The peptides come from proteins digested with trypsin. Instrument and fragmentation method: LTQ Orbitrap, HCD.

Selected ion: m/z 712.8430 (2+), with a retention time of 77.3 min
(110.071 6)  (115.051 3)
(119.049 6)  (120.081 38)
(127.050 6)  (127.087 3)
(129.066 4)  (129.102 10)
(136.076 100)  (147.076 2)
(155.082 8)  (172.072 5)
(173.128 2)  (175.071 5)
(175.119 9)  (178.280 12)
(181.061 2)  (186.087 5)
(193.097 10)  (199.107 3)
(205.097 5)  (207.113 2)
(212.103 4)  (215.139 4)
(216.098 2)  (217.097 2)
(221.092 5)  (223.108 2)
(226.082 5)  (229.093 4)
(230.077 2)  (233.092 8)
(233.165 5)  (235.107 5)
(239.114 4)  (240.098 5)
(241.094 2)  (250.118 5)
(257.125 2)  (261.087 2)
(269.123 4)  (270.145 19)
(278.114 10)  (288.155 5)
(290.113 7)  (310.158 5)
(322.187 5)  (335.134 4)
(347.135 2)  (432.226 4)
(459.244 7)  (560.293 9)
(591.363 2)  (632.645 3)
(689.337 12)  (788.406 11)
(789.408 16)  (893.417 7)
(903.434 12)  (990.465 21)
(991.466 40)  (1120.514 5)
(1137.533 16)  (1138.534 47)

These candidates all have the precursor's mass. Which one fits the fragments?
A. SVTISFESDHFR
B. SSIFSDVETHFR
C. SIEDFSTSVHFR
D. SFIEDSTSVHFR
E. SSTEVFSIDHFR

Pick B, SSIFSDVETHFR.

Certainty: near certain, 99%
Matched peaks: 175.119 -> y1 +R, 322.187 -> y2 +F, 459.244 -> y3 +H, 560.293 -> y4 +T, 689.337 -> y5 +E, 788.406 -> y6 +V, 903.434 -> y7 +D, 990.465 -> y8 +S, 1137.533 -> y9 +F, 175.071 -> b2 +SS, 288.155 -> b3 +I, 1120.514 -> y9-NH3, 270.145 -> b3-H2O, 147.076 -> a2, 110.071 -> H immonium, 120.081 -> F immonium